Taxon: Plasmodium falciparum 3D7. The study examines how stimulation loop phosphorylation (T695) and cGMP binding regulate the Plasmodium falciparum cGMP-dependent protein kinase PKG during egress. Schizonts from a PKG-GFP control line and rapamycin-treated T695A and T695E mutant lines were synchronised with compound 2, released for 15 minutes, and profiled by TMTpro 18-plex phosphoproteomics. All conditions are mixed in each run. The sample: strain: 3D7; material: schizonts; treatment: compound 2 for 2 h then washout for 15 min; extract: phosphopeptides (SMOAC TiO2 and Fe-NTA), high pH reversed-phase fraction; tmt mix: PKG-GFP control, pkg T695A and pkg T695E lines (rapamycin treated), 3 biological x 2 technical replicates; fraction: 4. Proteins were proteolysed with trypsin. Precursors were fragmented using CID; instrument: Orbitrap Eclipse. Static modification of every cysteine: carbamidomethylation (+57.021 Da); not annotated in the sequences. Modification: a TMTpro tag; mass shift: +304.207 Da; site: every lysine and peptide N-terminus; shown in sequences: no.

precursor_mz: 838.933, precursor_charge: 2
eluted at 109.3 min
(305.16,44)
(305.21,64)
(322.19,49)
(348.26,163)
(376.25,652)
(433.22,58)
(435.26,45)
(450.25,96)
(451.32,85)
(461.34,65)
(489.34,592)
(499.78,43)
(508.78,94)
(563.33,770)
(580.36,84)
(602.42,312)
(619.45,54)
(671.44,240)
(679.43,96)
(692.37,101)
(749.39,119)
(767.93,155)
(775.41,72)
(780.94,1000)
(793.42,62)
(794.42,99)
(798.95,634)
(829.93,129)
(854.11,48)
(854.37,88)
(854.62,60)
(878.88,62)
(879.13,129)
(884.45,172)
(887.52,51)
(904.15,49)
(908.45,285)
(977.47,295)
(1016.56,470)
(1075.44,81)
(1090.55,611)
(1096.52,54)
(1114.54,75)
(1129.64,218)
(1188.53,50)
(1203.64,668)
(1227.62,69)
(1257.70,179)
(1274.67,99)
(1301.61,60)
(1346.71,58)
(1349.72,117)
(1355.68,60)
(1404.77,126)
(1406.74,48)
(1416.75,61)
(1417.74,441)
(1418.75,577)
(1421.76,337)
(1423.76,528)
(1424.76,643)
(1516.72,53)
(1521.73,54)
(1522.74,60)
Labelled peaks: 305.16 = y2-NH3, 305.21 = tag ion, 322.19 = y2, 348.26 = a1, 376.25 = b1, 433.22 = y3-NH3, 450.25 = y3, 461.34 = a2, 489.34 = b2, 563.33 = y4, 602.42 = b3, 671.44 = b4-H3PO4, 692.37 = y5, 775.41 = y6-H2O, 793.42 = y6, 829.93 = prec-H2O++, 884.45 = b5, 887.52 = b6-H3PO4, 908.45 = y7, 977.47 = y8-H3PO4, 1016.56 = b7-H3PO4, 1075.44 = y8, 1090.55 = y9-H3PO4, 1096.52 = b7-H2O, 1114.54 = b7, 1129.64 = b8-H3PO4, 1188.53 = y9, 1203.64 = y10-H3PO4, 1227.62 = b8, 1257.70 = b9-H3PO4, 1301.61 = y10, 1355.68 = b9, 1404.77 = b10-H3PO4
First choice: AILS(ph)DTEIQFR
Confidence: 0.99
Mods: phosphorylation on S4 | Explained intensity: 54% | Cleavages seen: 9 of 10 | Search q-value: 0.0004 | Source protein: Uncharacterized protein (PF3D7_1117900, Q8III9) | Location: 1351-1361 | Species: Plasmodium falciparum | Stretches of unproven order: F10-R11